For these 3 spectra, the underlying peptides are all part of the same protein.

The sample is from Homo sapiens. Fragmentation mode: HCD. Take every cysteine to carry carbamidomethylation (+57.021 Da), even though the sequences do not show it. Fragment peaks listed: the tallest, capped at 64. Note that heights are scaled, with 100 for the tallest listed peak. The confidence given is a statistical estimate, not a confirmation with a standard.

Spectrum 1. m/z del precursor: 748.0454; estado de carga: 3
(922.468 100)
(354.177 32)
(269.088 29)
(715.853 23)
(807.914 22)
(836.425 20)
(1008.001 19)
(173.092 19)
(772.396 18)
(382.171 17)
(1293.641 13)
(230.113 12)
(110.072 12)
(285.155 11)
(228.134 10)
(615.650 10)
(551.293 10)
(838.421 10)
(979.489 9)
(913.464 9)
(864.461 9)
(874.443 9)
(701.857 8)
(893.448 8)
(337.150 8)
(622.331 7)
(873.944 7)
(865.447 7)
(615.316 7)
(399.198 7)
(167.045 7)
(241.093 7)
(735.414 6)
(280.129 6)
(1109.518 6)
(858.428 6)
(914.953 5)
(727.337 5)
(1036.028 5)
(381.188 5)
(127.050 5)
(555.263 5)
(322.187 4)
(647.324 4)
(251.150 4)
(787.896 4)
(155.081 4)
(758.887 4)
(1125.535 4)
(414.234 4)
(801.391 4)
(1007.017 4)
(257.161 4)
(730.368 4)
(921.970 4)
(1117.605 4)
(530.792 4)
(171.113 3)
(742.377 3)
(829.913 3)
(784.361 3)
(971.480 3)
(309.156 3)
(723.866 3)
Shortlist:
* GGLGNPATDRGEGPVELAHLAGPG, 0.99
Explained peaks: 922.468 is y19^2+ | 1008.001 is y21^2+ | 173.092 is y2 | 382.171 is b5-NH3 | 230.113 is y3 | 110.072 is imm(H) | 285.155 is b4 | 228.134 is b3 | 551.293 is y6 | 838.421 is y17^2+ | 979.489 is y20^2+ | 913.464 is y19-H2O^2+ | 864.461 is y9 | 874.443 is y18^2+ M+1 | 622.331 is y7 | 873.944 is y18^2+ | 399.198 is b5 | 735.414 is y8 | 914.953 is b19^2+ | 381.188 is b5-H2O | 322.187 is internal-LAH | 251.150 is internal-HL | 787.896 is y16^2+ | 155.081 is y2-H2O | 1125.535 is b12 | 414.234 is y5 | 1007.017 is b21^2+ | 257.161 is a4 | 1117.605 is y12 | 530.792 is y11^2+ | 171.113 is internal-GL | 829.913 is y17-NH3^2+

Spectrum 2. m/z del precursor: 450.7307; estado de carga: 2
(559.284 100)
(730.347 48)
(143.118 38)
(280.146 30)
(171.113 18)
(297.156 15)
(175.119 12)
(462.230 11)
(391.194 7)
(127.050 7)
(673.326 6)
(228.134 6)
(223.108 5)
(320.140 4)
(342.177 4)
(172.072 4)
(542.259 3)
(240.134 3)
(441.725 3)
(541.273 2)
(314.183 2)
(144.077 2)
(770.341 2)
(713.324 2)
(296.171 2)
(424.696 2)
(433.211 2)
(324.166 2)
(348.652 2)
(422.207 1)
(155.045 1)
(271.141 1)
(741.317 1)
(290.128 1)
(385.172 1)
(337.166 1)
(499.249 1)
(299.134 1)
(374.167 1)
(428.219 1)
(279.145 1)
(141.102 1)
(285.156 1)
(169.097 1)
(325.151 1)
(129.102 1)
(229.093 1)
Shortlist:
* GLGNPATDR, 0.99
Explained peaks: 559.284 is y5 | 730.347 is y7 | 143.118 is a2 | 280.146 is y5^2+ | 171.113 is b2 | 175.119 is y1 | 462.230 is y4 | 391.194 is y3 | 673.326 is y6 | 228.134 is b3 | 223.108 is y4-NH3^2+ | 342.177 is b4 | 172.072 is internal-GN | 542.259 is y5-NH3 | 441.725 is parent-H2O^2+ | 541.273 is y5-H2O | 314.183 is a4 | 144.077 is internal-GN-CO | 713.324 is y7-NH3 | 324.166 is b4-H2O | 422.207 is b5-NH3 | 271.141 is y5-H2O^2+ | 385.172 is internal-PATD | 337.166 is y6^2+ | 374.167 is y3-NH3 | 141.102 is internal-PA-CO | 285.156 is internal-LGN | 169.097 is internal-PA | 325.151 is b4-NH3

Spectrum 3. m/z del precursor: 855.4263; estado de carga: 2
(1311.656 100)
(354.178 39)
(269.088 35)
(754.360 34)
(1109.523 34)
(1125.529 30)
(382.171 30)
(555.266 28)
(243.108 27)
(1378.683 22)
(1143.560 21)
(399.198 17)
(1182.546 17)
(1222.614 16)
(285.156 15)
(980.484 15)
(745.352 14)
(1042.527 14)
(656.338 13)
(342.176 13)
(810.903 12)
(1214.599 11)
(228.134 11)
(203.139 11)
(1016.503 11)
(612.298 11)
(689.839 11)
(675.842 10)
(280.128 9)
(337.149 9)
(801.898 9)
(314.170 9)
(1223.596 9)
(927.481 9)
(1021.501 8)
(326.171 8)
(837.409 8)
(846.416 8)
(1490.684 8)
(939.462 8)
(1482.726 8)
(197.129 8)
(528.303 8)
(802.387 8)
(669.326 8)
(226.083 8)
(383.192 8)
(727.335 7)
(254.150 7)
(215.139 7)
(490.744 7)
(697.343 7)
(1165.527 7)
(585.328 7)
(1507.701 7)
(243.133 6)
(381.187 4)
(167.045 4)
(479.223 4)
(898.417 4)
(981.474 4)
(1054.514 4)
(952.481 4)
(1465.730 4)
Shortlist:
* GGLGNPATDRGEGPVELA, 0.99
Explained peaks: 1311.656 is y13 | 754.360 is b16^2+ | 1125.529 is b12 | 382.171 is b5-NH3 | 1378.683 is b15 | 1143.560 is y11 | 399.198 is b5 | 1182.546 is b13 | 285.156 is b4 | 745.352 is b16-H2O^2+ | 1042.527 is y10 | 656.338 is y13^2+ | 342.176 is internal-GLGN | 810.903 is b17^2+ | 1214.599 is y12 | 228.134 is b3 | 203.139 is y2 | 689.839 is b15^2+ | 801.898 is b17-H2O^2+ | 314.170 is y3-H2O | 927.481 is y9 | 326.171 is internal-PVE | 846.416 is parent-H2O^2+ | 1490.684 is b16-NH3 | 939.462 is b10 | 1482.726 is y15 | 197.129 is internal-PV | 528.303 is y5 | 802.387 is b17-NH3^2+ | 383.192 is internal-EGPV | 254.150 is internal-GPV | 215.139 is internal-EL-CO | 1165.527 is b13-NH3 | 585.328 is y6 | 1507.701 is b16 | 243.133 is internal-EL | 381.187 is b5-H2O | 479.223 is b6-NH3

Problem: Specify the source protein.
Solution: U5 small nuclear ribonucleoprotein TSSC4 (TSSC4, Q9Y5U2).

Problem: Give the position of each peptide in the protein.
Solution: GGLGNPATDRGEGPVELA (241-258), GGLGNPATDRGEGPVELAHLAGPG (241-264), GLGNPATDR (242-250).

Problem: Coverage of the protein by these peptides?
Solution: They account for 24 of the protein's 329 residues (7%).